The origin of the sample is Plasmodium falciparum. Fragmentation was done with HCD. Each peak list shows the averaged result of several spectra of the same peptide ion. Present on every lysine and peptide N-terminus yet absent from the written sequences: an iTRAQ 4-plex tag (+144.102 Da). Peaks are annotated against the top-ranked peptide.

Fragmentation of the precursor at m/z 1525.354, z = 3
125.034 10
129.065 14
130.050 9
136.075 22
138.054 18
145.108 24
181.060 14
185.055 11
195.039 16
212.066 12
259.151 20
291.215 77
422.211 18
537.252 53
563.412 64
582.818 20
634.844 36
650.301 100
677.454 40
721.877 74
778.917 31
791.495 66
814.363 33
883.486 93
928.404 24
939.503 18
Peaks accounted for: 136.075 -> immonium Y | 145.108 -> intact tag | 259.151 -> b1 | 291.215 -> y1 | 422.211 -> b2 | 563.412 -> y2 | 582.818 -> y7-17(2+) | 634.844 -> y8(2+) | 650.301 -> b4 | 677.454 -> y3 | 721.877 -> y10(2+) | 791.495 -> y4 | 883.486 -> y13(2+) | 939.503 -> y14-17(2+)
Hits:
  NYNNYNTSQQEEDDNSFNENDEPLISSSQFDNNKK	0.90
Calculated mass: 4573.0391 Da
Matched intensity: 73%
Cleavages seen: 10 of 34